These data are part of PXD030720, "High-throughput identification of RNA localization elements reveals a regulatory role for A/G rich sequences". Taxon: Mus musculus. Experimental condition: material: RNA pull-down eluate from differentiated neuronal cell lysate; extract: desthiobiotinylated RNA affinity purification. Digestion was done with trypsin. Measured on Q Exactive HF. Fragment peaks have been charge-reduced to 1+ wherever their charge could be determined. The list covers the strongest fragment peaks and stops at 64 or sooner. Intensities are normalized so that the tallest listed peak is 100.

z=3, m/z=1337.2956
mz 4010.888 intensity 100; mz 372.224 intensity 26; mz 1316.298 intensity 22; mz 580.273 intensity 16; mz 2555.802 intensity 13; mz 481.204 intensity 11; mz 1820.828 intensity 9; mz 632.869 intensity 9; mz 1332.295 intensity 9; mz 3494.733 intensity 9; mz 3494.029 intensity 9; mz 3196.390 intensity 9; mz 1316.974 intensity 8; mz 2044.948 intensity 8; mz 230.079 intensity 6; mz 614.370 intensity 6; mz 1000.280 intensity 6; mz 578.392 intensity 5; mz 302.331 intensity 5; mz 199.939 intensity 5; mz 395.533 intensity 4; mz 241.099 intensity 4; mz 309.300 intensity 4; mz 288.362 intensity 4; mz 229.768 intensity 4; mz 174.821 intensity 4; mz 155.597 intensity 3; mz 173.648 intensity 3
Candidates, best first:
- [Acetyl]-ATEHVNGNGTEEPM[Oxidation]DTTSAVIHSENFQTLLDAGLPQK	60%
Ions assigned: 372.22 y3; 481.20 b4; 580.27 b5